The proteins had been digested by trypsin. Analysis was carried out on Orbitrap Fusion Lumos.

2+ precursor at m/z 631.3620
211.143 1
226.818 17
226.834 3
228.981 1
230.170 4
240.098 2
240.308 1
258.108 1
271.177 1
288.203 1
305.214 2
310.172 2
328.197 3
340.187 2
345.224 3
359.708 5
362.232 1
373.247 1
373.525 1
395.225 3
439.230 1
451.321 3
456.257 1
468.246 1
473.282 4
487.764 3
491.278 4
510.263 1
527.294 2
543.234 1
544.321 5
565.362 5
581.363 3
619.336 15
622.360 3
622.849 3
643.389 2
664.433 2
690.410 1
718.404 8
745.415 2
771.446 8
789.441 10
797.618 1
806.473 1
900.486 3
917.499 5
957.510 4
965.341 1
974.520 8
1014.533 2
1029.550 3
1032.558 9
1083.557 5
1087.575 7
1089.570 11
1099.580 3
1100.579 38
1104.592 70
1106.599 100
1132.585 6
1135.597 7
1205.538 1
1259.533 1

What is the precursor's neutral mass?
Neutral mass: 1260.709 Da; formula: (m/z − 1.00728) × 2.

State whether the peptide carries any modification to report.
Yes, it is modified: a TMTpro tag on the N-terminus.

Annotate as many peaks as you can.
y2 at 288.203; y3 at 345.224; y4 at 473.282; y5 at 544.321; y6 at 643.389; y7 at 771.446; y8 at 900.486; b1 at 362.232; b2 at 491.278; b3 at 619.336; b4 at 718.404; b5 at 789.441; b6 at 917.499; b7 at 974.520; y2-17 at 271.177; y3-17 at 328.197; y4-17 at 456.257; y5-17 at 527.294; a4 at 690.410; precursor-18^2 at 622.360; precursor-17^2 at 622.849; whole tag at 305.214

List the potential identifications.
{"(+304.21)-GEQVAQGIR": "99%"}

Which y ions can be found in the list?
y2, y3, y4, y5, y6, y7 and y8.

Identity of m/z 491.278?
That's b2 at m/z 491.278, in other words the first 2 residues (GE), charge 1+.

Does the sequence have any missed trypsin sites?
No, none.